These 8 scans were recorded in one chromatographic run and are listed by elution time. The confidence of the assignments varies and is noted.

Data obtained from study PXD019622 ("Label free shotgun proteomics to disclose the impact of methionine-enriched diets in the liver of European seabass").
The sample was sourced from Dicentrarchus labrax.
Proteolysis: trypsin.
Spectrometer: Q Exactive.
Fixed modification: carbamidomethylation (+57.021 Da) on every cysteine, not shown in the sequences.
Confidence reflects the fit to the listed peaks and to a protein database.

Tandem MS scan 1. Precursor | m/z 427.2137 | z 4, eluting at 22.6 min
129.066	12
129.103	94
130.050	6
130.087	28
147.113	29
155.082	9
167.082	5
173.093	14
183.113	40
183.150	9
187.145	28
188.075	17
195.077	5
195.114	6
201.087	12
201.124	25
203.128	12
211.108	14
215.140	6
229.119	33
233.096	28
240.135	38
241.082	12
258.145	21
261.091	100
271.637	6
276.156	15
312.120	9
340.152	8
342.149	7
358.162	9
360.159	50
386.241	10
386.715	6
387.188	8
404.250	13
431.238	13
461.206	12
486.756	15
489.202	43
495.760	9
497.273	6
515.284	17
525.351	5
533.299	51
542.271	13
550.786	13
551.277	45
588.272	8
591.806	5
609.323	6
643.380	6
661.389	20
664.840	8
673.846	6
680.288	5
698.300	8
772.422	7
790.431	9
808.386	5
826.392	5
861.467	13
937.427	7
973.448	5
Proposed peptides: {"MEVEVQEAEKEKEK": "confident"}
Modified residues: none; Theoretical neutral mass: 1704.8240 Da; Bond coverage: 12 of 13; Protein match: 26S proteasome non-ATPase regulatory subunit 1 (psmd1, A0A8P4KFW8); Protein positions: 855-868
Fragment assignments: 147.113 y1 +K | 276.156 y2 +E | 404.250 y3 +K | 533.299 y4 +E | 661.389 y5 +K | 790.431 y6 +E | 861.467 y7 +A | 431.238 y7^2 | 495.760 y8^2 +E | 609.323 y10^2 +VQ | 673.846 y11^2 +E | 261.091 b2 +ME | 360.159 b3 +V | 489.202 b4 +E | 588.272 b5 +V | 129.103 y1-H2O | 130.087 y1-NH3 | 258.145 y2-H2O | 386.241 y3-H2O | 515.284 y4-H2O | 643.380 y5-H2O | 772.422 y6-H2O | 386.715 y6-H2O^2 | 486.756 y8-H2O^2 | 550.786 y9-H2O^2 | 551.277 y9-NH3^2 | 664.840 y11-H2O^2 | 342.149 b3-H2O | 233.096 a2 | 461.206 a4 | 173.093 int(EA-CO) | 201.087 int(EA) | 201.124 int(EV-CO) | 211.108 int(EV-H2O) | 229.119 int(EV) | 340.152 int(EVE-H2O) | 358.162 int(EVE) | 387.188 int(EKE)

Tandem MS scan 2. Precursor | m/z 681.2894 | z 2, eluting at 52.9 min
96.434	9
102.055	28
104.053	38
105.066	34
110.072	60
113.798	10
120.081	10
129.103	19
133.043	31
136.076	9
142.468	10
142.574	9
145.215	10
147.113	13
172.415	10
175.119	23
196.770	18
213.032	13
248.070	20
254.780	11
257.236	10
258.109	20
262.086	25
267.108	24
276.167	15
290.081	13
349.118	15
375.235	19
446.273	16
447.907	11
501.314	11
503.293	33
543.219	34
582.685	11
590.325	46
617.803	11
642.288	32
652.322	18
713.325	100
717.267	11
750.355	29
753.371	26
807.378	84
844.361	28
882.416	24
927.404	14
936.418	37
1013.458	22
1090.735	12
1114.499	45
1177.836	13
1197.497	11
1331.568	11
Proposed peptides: {"SCTMETCAFVR": "confident"}
Modified residues: only the fixed ones; Theoretical neutral mass: 1360.5574 Da; Bond coverage: 6 of 10; Protein match: carnitine O-palmitoyltransferase (cpt1ab, A0A8C4GLE8); Protein positions: 619-629
Fragment assignments: 175.119 y1 +R | 652.322 y5 | 753.371 y6 +T | 882.416 y7 +E | 1013.458 y8 +M | 1114.499 y9 +T | 248.070 b2 +SC | 349.118 b3 +T | 102.055 immonium E | 104.053 immonium M | 120.081 immonium F | 133.043 immonium C(cam)
Likely interfering peptide: HEFEVAMTCEGCSGAVTR, charge 3, m/z 680.96; its peaks: 267.108 b2 | 276.167 y2 | 375.235 y3 | 446.273 y4 | 503.293 y5 | 543.219 b4 | 590.325 y6 | 642.288 b5 | 713.325 b6 | 750.355 y7 | 807.378 y8 | 844.361 b7 | 936.418 y9 | 1197.497 y11

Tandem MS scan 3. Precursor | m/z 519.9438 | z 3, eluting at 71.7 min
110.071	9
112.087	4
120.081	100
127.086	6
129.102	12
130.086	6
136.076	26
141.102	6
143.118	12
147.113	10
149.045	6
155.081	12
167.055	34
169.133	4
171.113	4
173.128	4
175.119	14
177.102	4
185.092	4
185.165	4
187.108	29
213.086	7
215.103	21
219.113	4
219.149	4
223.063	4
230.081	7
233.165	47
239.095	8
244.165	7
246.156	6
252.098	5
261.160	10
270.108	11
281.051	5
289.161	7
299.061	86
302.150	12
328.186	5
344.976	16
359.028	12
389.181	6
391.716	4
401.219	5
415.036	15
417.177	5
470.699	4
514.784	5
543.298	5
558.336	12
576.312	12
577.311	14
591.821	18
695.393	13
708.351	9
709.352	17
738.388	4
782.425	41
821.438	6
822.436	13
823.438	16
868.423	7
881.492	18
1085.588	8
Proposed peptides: {"FIDPGFVSHQAIAR": "confident"}
Modified residues: none; Theoretical neutral mass: 1556.8100 Da; Bond coverage: 10 of 13
Fragment assignments: 175.119 y1 +R | 246.156 y2 +A | 558.336 y5 +QAI | 695.393 y6 +H | 782.425 y7 +S | 391.716 y7^2 | 881.492 y8 +V | 514.784 y9^2 +F | 1085.588 y10 +G | 543.298 y10^2 | 591.821 y11^2 +P | 261.160 b2 +FI | 233.165 a2 | 270.108 int(DPG) | 302.150 int(PGF) | 401.219 int(PGFV) | 417.177 int(DPGF) | 110.071 immonium H | 112.087 immonium R-NH3 | 120.081 immonium F

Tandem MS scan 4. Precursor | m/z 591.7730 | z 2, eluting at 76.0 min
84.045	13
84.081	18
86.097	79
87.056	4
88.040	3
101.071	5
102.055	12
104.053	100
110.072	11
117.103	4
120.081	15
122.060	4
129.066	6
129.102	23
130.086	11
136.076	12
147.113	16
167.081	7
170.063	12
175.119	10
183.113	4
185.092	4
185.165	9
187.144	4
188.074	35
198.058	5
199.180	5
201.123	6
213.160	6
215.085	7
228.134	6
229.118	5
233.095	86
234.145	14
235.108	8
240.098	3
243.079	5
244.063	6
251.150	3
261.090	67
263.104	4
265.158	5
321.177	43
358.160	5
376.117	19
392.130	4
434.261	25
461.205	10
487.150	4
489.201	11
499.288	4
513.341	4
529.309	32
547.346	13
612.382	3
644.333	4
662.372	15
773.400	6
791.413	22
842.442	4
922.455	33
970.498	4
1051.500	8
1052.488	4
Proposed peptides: {"MEMEDIISSK": "confident"}
Modified residues: none; Theoretical neutral mass: 1181.5308 Da; Bond coverage: 9 of 9; Protein match: Myosin heavy chain 11 (myh11a, A0A8C4HLP8); Protein positions: 1540-1549
Fragment assignments: 147.113 y1 +K | 234.145 y2 +S | 321.177 y3 +S | 434.261 y4 +I | 547.346 y5 +I | 662.372 y6 +D | 791.413 y7 +E | 922.455 y8 +M | 1051.500 y9 +E | 261.090 b2 +ME | 392.130 b3 +M | 129.102 y1-H2O | 130.086 y1-NH3 | 773.400 y7-H2O | 243.079 b2-H2O | 233.095 a2 | 183.113 int(IS-H2O) | 201.123 int(IS) | 229.118 int(DI) | 358.160 int(EDI) | 376.117 int(MED) | 489.201 int(MEDI) | 84.045 immonium E-H2O | 84.081 immonium K-NH3 | 86.097 immonium L/I | 88.040 immonium D | 102.055 immonium E | 104.053 immonium M

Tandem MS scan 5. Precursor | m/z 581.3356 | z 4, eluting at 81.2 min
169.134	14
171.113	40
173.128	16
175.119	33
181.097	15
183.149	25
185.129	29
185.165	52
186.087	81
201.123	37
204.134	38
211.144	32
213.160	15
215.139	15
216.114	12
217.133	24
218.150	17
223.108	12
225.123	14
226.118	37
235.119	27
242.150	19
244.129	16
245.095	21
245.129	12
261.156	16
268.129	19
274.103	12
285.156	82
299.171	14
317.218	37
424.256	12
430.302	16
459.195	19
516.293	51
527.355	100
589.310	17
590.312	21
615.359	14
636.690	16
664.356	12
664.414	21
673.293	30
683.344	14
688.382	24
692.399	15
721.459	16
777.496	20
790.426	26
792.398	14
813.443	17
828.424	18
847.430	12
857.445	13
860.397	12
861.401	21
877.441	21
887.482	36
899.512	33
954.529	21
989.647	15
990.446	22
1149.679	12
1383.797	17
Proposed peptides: {"NAVIQGLDKPHCLVLHPILGK": "possible", "NAVIQGLDKPHCLVLHPLLGK": "possible"}
The I/L forms fit the peaks equally well.
Fragment assignments, assuming the first: 204.134 y2 +GK | 317.218 y3 +L | 430.302 y4 +I | 527.355 y5 +P | 664.414 y6 +H | 777.496 y7 +L | 989.647 y9 +LV | 1149.679 y10 +C | 1383.797 y12 +PH | 692.399 y12^2 | 186.087 b2 +NA | 285.156 b3 +V | 954.529 y17-NH3^2 | 268.129 b3-NH3 | 299.171 int(IQG)

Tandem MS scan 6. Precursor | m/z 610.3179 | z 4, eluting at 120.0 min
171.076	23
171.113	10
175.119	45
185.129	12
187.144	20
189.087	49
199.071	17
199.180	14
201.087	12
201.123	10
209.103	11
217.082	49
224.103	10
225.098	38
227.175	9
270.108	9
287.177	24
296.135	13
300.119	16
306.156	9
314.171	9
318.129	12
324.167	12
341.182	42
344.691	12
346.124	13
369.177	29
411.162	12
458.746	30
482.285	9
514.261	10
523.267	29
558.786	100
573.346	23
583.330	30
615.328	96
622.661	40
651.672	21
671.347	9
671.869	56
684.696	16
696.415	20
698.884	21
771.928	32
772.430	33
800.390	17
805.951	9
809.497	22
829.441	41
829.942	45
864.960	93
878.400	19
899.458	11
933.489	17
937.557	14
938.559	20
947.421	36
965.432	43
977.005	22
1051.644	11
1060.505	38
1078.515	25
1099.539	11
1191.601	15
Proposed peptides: {"ESAVVSHADSLLLAEVEDEIRR": "confident"}
Modified residues: none; Theoretical neutral mass: 2437.2449 Da; Bond coverage: 15 of 21; Protein match: Trans-1,2-dihydrobenzene-1,2-diol dehydrogenase (dhdh.2, A0A8P4K8B3); Protein positions: 302-323
Fragment assignments: 175.119 y1 +R | 573.346 y4 +EIR | 287.177 y4^2 | 344.691 y5^2 +D | 458.746 y7^2 +VE | 523.267 y8^2 +E | 558.786 y9^2 +A | 615.328 y10^2 +L | 671.869 y11^2 +L | 771.928 y13^2 +SL | 829.441 y14^2 +D | 864.960 y15^2 +A | 933.489 y16^2 +H | 622.661 y16^3 | 977.005 y17^2 +S | 651.672 y17^3 | 684.696 y18^3 +V | 217.082 b2 +ES | 671.347 y5-NH3 | 800.390 y6-NH3 | 899.458 y7-NH3 | 514.261 y8-H2O^2 | 1099.539 y9-NH3 | 199.071 b2-H2O | 270.108 b3-H2O | 369.177 b4-H2O | 878.400 b9-H2O | 965.432 b10-H2O | 1078.515 b11-H2O | 1191.601 b12-H2O | 189.087 a2 | 171.113 int(AV) | 185.129 int(LA) | 199.180 int(LL-CO) | 201.087 int(AE) | 201.123 int(SL) | 209.103 int(HA) | 225.098 int(SH) | 227.175 int(LL) | 296.135 int(SHA) | 306.156 int(VSH-H2O) | 314.171 int(LAE) | 324.167 int(VSH) | 411.162 int(SHAD) | 772.430 y13^2+i | 829.942 y14^2+i

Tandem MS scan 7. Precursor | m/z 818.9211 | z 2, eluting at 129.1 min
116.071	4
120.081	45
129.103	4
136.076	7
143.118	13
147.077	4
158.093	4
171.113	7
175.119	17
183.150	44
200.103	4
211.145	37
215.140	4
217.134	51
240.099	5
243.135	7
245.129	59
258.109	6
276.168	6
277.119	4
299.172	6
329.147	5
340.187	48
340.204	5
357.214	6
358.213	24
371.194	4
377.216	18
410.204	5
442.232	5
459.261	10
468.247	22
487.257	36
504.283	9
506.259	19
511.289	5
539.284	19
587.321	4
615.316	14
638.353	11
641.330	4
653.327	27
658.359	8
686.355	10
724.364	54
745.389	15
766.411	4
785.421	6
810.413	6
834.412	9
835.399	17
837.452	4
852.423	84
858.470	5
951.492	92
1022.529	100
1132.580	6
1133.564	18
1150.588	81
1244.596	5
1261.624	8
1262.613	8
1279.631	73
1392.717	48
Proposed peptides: {"FPLEQAVQAFETTR": "confident"}
Modified residues: none; Theoretical neutral mass: 1635.8257 Da; Bond coverage: 13 of 13; Protein match: Sorbitol dehydrogenase (sord, A0A8P4KBR3); Protein positions: 327-340
Fragment assignments: 175.119 y1 +R | 276.168 y2 +T | 377.216 y3 +T | 506.259 y4 +E | 653.327 y5 +F | 724.364 y6 +A | 852.423 y7 +Q | 951.492 y8 +V | 1022.529 y9 +A | 1150.588 y10 +Q | 1279.631 y11 +E | 1392.717 y12 +L | 745.389 y13^2 +P | 245.129 b2 +FP | 358.213 b3 +L | 487.257 b4 +E | 615.316 b5 +Q | 686.355 b6 +A | 785.421 b7 +V | 158.093 y1-NH3 | 834.412 y7-H2O | 835.399 y7-NH3 | 1132.580 y10-H2O | 1133.564 y10-NH3 | 1261.624 y11-H2O | 1262.613 y11-NH3 | 340.204 b3-H2O | 217.134 a2 | 459.261 a4 | 587.321 a5 | 658.359 a6 | 810.413 p-NH3^2 | 143.118 int(AV-CO) | 171.113 int(AV) | 183.150 int(PL-CO) | 200.103 int(QA) | 211.145 int(PL) | 215.140 int(LE-CO) | 240.099 int(EQ-H2O) | 243.135 int(LE) | 258.109 int(EQ) | 277.119 int(FE) | 299.172 int(QAV) | 329.147 int(EQA) | 340.187 int(PLE) | 371.194 int(LEQ) | 442.232 int(LEQA) | 468.247 int(PLEQ) | 539.284 int(PLEQA) | 638.353 int(PLEQAV) | 120.081 immonium F

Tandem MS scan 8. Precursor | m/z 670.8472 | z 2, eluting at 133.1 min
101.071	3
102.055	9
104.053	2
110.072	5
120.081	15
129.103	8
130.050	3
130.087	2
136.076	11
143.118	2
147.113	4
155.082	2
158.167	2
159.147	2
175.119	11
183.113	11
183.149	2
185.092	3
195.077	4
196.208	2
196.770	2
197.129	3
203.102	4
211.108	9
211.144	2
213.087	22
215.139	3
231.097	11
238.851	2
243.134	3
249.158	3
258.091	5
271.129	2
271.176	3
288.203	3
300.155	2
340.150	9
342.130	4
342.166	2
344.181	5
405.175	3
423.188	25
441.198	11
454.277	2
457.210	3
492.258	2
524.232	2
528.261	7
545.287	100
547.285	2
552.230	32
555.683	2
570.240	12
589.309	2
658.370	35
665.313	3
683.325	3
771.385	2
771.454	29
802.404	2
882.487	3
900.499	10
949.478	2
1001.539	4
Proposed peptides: {"(pyro)-QVETELLPCLR": "confident"}
Modified residues: cyclisation to pyroglutamate on the N-terminus; Theoretical neutral mass: 1339.6806 Da; Bond coverage: 8 of 10; Protein match: Aldo-keto reductase family 7, member A3 (aflatoxin aldehyde reductase) (akr7a3, A0A8P4GHN6); Protein positions: 205-215
Fragment assignments: 175.119 y1 +R | 288.203 y2 +L | 545.287 y4 +PC | 658.370 y5 +L | 771.454 y6 +L | 900.499 y7 +E | 1001.539 y8 +T | 211.108 b2 +(pyro)-QV | 340.150 b3 +E | 441.198 b4 +T | 570.240 b5 +E | 683.325 b6 +L | 271.176 y2-NH3 | 528.261 y4-NH3 | 882.487 y7-H2O | 423.188 b4-H2O | 552.230 b5-H2O | 665.313 b6-H2O | 183.113 a2 | 183.149 int(LP-CO) | 203.102 int(ET-CO) | 211.144 int(LP) | 213.087 int(ET-H2O) | 215.139 int(EL-CO) | 231.097 int(ET) | 243.134 int(EL) | 258.091 int(PC) | 344.181 int(TEL) | 101.071 immonium Q | 102.055 immonium E